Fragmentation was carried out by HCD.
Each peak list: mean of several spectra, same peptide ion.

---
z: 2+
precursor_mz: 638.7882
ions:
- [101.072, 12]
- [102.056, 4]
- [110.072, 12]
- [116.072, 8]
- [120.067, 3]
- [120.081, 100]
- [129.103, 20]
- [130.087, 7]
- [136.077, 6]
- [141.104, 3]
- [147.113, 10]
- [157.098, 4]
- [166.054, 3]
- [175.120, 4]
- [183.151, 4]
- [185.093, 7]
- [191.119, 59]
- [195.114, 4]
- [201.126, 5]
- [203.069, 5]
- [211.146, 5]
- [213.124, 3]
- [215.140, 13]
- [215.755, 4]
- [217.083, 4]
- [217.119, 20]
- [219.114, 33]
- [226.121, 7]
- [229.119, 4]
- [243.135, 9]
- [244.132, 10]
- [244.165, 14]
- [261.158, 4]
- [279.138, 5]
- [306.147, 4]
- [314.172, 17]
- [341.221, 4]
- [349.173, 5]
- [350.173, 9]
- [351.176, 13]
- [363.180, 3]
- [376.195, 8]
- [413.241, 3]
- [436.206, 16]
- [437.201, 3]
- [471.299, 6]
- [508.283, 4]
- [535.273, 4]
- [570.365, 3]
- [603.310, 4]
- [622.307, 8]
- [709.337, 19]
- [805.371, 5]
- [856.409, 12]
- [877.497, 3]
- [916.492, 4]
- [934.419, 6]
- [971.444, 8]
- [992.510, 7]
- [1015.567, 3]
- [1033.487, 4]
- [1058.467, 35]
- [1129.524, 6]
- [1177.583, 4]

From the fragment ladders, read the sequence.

Since the precursor at m/z 638.7882 has charge 2+, its neutral mass is 1275.562 Da.

y ladder from the C-terminus, baseline water + proton = 19.018:
y1 147.113: +128.095 = K
y3 349.173: +202.060 = tentatively A + M, or C + V, or D + S, order unknown
y4 436.206: +87.033 = S
y5 535.273: +99.067 = V
y6 622.307: +87.034 = S
y7 709.337: +87.030 = S
y8 856.409: +147.072 = F
y9 971.444: +115.035 = D
y10 1058.467: +87.023 = S
Delta (MH+ - last y): 218.10 = tentatively A + F, order unknown

The b series is read from the N-terminus and starts from a proton (1.007):
b2 219.114: +218.107 = tentatively A + F, order unknown
b3 306.147: +87.033 = S

From these steps alone: (218.107 Da)SDFSSVS(202.060 Da)K.

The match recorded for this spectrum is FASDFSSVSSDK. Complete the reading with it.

The gap of 218.107 is FA, calculated 218.106.
The gap of 202.060 is SD, calculated 202.059.
Whole peptide: calculated 1275.562 Da, measured 1275.562.

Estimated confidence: 99%
Assignments: 120.081 imm F, 129.103 y1-18, 130.087 y1-17, 147.113 y1, 191.119 a2, 203.069 int SD, 219.114 b2, 244.132 y2-18, 306.147 b3, 349.173 y3, 436.206 y4, 535.273 y5, 622.307 y6, 709.337 y7, 856.409 y8, 971.444 y9, 1058.467 y10